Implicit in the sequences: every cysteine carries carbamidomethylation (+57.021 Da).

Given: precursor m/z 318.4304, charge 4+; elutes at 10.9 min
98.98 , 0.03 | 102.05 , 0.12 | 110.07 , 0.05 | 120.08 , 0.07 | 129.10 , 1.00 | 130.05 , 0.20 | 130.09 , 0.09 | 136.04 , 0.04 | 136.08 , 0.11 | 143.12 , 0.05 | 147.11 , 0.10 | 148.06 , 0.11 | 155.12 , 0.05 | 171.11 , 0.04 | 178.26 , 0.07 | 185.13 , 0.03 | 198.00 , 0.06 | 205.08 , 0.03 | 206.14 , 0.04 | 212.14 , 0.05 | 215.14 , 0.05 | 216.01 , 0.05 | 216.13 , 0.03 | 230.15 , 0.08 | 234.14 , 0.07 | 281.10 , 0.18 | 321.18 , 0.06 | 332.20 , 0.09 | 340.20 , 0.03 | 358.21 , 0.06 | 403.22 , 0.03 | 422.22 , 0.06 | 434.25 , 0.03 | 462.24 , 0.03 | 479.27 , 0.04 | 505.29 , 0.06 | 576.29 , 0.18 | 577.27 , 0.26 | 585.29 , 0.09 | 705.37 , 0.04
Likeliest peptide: GTKAVTKYTSSK
P(correct): 0.99
Modifications: none
Chemical formula: C55H95N15O19
Theoretical neutral mass: 1269.6929 Da
Explained intensity: 44%
Backbone bonds with an ion: 6 of 11
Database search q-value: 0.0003
Peak annotations: y1-H2O at 129.10 | y1-NH3 at 130.09 | imm(Y) at 136.08 | y1 at 147.11 | y2-H2O at 216.13 | y2 at 234.14 | y3 at 321.18 | b4-H2O at 340.20 | b4 at 358.21 | y4 at 422.22 | y5 at 585.29

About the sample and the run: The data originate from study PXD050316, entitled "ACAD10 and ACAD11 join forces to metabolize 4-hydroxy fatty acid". organism=Homo sapiens. Experimental condition: material: cell lysate affinity pull-down; extract: anti-HA pull-down. The proteins underwent Glu-C digestion. MS instrument: Orbitrap Fusion Lumos | fragmentation: HCD.